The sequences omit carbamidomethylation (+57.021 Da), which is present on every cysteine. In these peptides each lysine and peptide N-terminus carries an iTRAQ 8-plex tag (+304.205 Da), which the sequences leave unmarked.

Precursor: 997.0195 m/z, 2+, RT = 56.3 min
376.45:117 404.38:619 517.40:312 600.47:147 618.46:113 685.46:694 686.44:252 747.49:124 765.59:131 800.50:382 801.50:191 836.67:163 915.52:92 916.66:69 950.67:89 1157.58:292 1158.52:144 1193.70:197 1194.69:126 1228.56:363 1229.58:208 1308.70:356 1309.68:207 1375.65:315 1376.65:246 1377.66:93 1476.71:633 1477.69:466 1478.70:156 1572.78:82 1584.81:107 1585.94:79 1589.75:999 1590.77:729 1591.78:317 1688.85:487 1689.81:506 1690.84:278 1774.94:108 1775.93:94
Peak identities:
685.46,y5
800.50,y6
915.52,y7
1157.58,y9
1228.56,y10
1375.65,y11
1476.71,y12
1589.75,y13
404.38,b1
517.40,b2
618.46,b3
765.59,b4
836.67,b5
950.67,b6
1193.70,b8
1308.70,b9
1584.81,b11
1572.78,y13-NH3
600.47,b3-H2O
747.49,b4-H2O
376.45,a1
686.44,y5+i
801.50,y6+i
916.66,y7+i
1158.52,y9+i
1194.69,b8+i
1229.58,y10+i
1309.68,b9+i
1376.65,y11+i
1477.69,y12+i
1585.94,b11+i
1590.77,y13+i
Interpretation: VITFANQDDYISFR
How sure: 99%
Elemental formula: C84[13C]7H137N22[15N]O27; Precursor error: -0.8 ppm; Bond coverage: 10 of 13; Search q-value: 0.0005

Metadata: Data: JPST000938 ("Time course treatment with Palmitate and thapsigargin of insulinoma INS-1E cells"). The material is from Rattus rattus. Recorded for this sample: material: INS-1E insulinoma cells; strain: INS-1E. Digested with trypsin. Fragmentation by CID; spectra measured on LTQ Orbitrap Velos. The fragment scans are low resolution (about ±0.5 m/z).